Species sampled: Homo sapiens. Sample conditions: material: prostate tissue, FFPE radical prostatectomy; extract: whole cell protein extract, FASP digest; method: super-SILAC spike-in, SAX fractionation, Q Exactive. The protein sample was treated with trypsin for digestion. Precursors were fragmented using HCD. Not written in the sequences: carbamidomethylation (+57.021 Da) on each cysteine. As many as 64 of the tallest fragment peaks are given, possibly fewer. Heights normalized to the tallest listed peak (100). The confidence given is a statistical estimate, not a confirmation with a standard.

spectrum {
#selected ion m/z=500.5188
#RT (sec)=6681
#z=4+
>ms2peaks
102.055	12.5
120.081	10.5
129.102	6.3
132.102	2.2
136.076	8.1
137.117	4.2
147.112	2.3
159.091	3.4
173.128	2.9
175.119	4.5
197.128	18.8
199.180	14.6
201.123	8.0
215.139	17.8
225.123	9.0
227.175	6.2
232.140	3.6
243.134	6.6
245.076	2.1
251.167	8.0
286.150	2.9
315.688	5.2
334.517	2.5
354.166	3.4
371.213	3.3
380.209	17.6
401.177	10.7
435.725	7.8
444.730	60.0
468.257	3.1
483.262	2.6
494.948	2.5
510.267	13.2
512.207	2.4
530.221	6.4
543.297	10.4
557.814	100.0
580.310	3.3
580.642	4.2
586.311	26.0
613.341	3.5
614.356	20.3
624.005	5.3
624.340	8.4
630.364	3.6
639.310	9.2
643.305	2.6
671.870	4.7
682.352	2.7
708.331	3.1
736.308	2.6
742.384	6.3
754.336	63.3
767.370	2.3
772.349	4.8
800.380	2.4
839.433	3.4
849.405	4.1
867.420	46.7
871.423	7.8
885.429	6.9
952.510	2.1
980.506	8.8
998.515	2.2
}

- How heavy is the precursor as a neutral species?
  First m/z − 1.00728, then × 4: 1998.046 Da.

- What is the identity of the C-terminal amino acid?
  Arginine, i.e. R.

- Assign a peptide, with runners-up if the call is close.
  ELEREN[+0.9840]LLLEEELRGR
How sure: almost certain

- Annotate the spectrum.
  175.119 (y1); 232.140 (y2); 251.167 (y4++); 630.364 (y5); 315.688 (y5++); 380.209 (y6++); 444.730 (y7++); 334.517 (y8+++); 557.814 (y9++); 614.356 (y10++); 671.870 (y11++); 543.297 (y13+++); 586.311 (y14+++); 624.005 (y15+++); 468.257 (y15++++); 243.134 (b2); 772.349 (b6); 885.429 (b7); 998.515 (b8); 371.213 (y3-NH3); 613.341 (y5-NH3); 742.384 (y6-NH3); 871.423 (y7-NH3); 435.725 (y7-H2O++); 225.123 (b2-H2O); 354.166 (b3-H2O); 510.267 (b4-H2O); 639.310 (b5-H2O); 754.336 (b6-H2O); 867.420 (b7-H2O); 980.506 (b8-H2O); 102.055 (a1); 215.139 (a2); 199.180 (int(LL-CO)); 227.175 (int(LL)); 245.076 (int(EN[+0.9840])); 286.150 (int(ER)); 401.177 (int(REN[+0.9840])); 530.221 (int(EREN[+0.9840])); 624.340 (y15+++ iso1)